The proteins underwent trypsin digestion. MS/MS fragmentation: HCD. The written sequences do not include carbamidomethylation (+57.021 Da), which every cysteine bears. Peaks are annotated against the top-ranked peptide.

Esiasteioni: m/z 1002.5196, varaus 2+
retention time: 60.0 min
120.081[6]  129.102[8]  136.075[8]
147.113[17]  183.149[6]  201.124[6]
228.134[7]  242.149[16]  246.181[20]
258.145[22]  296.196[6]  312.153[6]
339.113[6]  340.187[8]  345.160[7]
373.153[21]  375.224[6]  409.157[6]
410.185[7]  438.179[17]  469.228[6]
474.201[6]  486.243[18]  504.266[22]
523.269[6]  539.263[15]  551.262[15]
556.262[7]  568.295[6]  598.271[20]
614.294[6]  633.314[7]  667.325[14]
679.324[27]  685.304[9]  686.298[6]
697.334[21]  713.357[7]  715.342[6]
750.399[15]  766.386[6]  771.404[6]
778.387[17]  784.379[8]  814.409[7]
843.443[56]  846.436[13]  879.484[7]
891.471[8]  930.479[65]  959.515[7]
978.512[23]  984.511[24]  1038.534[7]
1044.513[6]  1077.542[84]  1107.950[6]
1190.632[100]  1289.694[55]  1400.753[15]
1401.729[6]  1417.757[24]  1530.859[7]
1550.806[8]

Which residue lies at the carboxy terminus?
Lysine (K)

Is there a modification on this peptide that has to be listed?
Yes, it carries acetylation on the N-terminus.

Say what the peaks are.
147.113 y1 +K | 246.181 y2 +V | 375.224 y3 +E | 504.266 y4 +E | 633.314 y5 +E | 843.443 y7 +PL | 930.479 y8 +S | 1077.542 y9 +F | 1190.632 y10 +I | 1289.694 y11 +V | 1417.757 y12 +Q | 1530.859 y13 +L | 474.201 b4 | 715.342 b6 +LQ | 814.409 b7 +V | 129.102 y1-H2O | 697.334 b6-H2O | 228.134 int(QV) | 242.149 int(LQ) | 340.187 int(PLE) | 469.228 int(PLEE) | 598.271 int(PLEEE) | 120.081 imm. F

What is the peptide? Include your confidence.
(ac)-CSALLQVIFSPLEEEVK (prob. 0.99)

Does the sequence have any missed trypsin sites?
No, none.

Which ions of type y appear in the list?
y1, y2, y3, y4, y5, y7, y8, y9, y10, y11, y12 and y13.